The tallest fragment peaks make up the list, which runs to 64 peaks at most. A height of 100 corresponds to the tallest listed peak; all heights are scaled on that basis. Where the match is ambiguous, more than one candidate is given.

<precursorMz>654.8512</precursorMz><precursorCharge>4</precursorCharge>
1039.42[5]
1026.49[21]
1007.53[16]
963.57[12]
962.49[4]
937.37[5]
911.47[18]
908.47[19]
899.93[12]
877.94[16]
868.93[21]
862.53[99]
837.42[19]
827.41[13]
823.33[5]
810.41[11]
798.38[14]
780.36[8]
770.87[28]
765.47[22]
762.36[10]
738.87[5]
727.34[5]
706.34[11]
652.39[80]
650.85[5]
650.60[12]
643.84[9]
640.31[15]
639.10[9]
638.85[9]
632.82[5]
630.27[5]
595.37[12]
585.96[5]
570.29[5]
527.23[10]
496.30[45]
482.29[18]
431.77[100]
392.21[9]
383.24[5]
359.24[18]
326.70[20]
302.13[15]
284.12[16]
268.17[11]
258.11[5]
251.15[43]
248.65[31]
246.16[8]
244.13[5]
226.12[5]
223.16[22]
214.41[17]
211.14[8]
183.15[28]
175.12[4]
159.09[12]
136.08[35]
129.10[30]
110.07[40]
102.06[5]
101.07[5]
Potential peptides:
* HLM[+15.9949]ELSALDKQEELTPLGVHLAR, very high, 99%
Mods: oxidation on M3; Elemental formula: C114H190N32O36S; Theoretical neutral mass: 2615.3741 Da; Mass error: +0.6 ppm; Intensity explained: 77%; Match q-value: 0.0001
Identified fragments:
imm. Q 101.07
imm. E 102.06
imm. H 110.07
y1 175.12
int. PL-CO 183.15
int. PL 211.14
a2 223.16
int. DK 244.13
y2 246.16
y4(2+) 248.65
b2 251.15
int. QE 258.11
int. PLG 268.17
y6(2+) 326.70
y3 359.24
y7(2+) 383.24
y8(2+) 431.77
y9(2+) 482.29
y4 496.30
b4 527.23
y5 595.37
b11-H2O(2+) 632.82
precursor-CH4SO(4+) 638.85
precursor-CH4SO(4+) 13C 639.10
b5 640.31
precursor-NH3(4+) 650.60
precursor-NH3(4+) 13C 650.85
y6 652.39
b12(2+) 706.34
b6 727.34
b13-NH3(2+) 762.36
y7 765.47
b13(2+) 770.87
b7-H2O 780.36
b7 798.38
b14(2+) 827.41
y8 862.53
b15-H2O(2+) 868.93
b15(2+) 877.94
b8 911.47
b9-CH4SO 962.49
y9 963.57
b9 1026.49

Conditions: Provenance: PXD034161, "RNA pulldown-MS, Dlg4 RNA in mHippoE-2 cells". Material from Mus musculus was analysed. The study seeks RNA-binding proteins that prefer m6A-modified RNA, using a biotinylated RNA bait from a known m6A site in the Dlg4 (PSD-95) mRNA 3'-UTR. Lysates of a mouse hippocampal cell line were pulled down with m6A-RNA, unmodified A-RNA or no RNA, and the eluates were compared by proteomics. Experimental condition: strain: mHippoE-2; material: hippocampal cell line lysate; extract: RNA pulldown, streptavidin-agarose, biotin elution. Digested with trypsin. Recorded on Q Exactive HF.